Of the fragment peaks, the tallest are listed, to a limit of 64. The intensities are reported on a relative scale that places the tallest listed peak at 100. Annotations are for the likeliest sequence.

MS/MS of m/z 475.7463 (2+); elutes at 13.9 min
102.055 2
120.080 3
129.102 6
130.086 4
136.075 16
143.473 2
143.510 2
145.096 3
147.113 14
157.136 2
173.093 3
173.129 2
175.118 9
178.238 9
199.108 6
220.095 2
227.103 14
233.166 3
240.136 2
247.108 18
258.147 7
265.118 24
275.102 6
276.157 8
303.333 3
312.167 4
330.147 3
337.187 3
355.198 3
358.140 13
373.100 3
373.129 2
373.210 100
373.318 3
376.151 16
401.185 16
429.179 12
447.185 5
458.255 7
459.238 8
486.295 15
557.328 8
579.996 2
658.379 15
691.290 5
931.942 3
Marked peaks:
- y1, 147.113
- y2, 276.157
- y3, 373.210
- y4, 486.295
- y5, 557.328
- y6, 658.379
- y1-H2O, 129.102
- y1-NH3, 130.086
- y2-H2O, 258.147
- y3-H2O, 355.198
- b2-H2O, 275.102
- b3-H2O, 376.151
- b4-H2O, 447.185
- a1, 102.055
- a2, 265.118
- internal TA-CO, 145.096
- internal TA, 173.093
- internal PE-CO, 199.108
- internal PE, 227.103
- Imm-Y, 136.075
Proposed peptides:
  EYTAIPEK [confident, 99%]
Monoisotopic mass: 949.4757 Da | Mass error: +2.5 ppm | Explained intensity: 67% | Cleavages seen: 6 of 7 | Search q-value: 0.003 | Neutral mass: 949.478 Da | Order taken from the database: E1-Y2

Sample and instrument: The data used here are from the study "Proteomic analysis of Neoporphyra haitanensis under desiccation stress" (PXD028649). Sample species: Pyropia haitanensis. Sample conditions: material: thalli; treatment: hydrated (control). Proteins were cut into peptides with trypsin. Instrument: Orbitrap Fusion Lumos; fragmentation: HCD.